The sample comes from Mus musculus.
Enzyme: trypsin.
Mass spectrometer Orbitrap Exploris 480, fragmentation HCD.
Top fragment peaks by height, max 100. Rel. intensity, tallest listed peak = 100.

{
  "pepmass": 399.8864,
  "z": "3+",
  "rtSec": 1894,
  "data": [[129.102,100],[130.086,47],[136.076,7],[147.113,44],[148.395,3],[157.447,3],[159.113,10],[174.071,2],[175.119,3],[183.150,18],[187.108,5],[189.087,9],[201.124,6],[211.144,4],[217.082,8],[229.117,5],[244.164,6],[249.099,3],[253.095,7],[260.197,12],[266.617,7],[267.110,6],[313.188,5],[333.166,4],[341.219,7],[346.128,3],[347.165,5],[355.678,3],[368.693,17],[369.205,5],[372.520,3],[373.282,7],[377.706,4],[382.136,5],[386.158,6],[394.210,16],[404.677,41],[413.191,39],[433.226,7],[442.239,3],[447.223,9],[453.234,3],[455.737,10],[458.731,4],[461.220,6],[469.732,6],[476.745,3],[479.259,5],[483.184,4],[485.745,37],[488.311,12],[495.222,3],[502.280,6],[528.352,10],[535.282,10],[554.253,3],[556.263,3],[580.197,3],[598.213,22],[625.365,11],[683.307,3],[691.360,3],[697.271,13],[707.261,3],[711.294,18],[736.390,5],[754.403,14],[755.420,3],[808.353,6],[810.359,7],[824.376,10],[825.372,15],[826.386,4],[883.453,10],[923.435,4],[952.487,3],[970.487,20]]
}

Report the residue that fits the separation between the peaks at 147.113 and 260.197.
The two peaks differ by 113.084; this matches leucine or isoleucine (L/I), residue mass 113.084.

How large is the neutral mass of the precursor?
Multiplying (m/z − 1.00728) by 3 gives a neutral mass of 1196.637 Da.

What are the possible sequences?
KVSEEHDILK [99%]

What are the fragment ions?
129.102 y1-H2O, 130.086 y1-NH3, 147.113 y1, 159.113 int(VS-CO), 187.108 int(VS), 189.087 int(SE-CO), 201.124 int(DI-CO), 211.144 b2-NH3, 217.082 int(SE), 229.117 int(DI), 249.099 int(EH-H2O), 253.095 int(HD), 260.197 y2, 267.110 int(EH), 313.188 y5 2+, 346.128 int(SEE), 347.165 b6-NH3 2+, 355.678 b6 2+, 373.282 y3, 377.706 y6 2+, 382.136 int(EHD), 394.210 parent-NH3 3+, 404.677 b7-NH3 2+, 413.191 b7 2+, 433.226 y7-H2O 2+, 461.220 b8-NH3 2+, 469.732 b8 2+, 476.745 y8-H2O 2+, 479.259 int(HDIL), 483.184 int(SEEH), 485.745 y8 2+, 488.311 y4, 495.222 int(EHDI), 535.282 y9 2+, 556.263 b5-NH3, 625.365 y5, 736.390 y6-H2O, 754.403 y6, 808.353 b7-NH3, 825.372 b7, 883.453 y7, 952.487 y8-H2O, 970.487 y8

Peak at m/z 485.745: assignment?
Identity of m/z 485.745: y8 2+ - the last 8 residues (SEEHDILK), charge 2+.

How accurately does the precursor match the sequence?
We calculate m/z 399.8873, so the error is -2.3 ppm.

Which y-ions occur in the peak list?
y1, y2, y3, y4, y5, y6, y7, y8 and y9.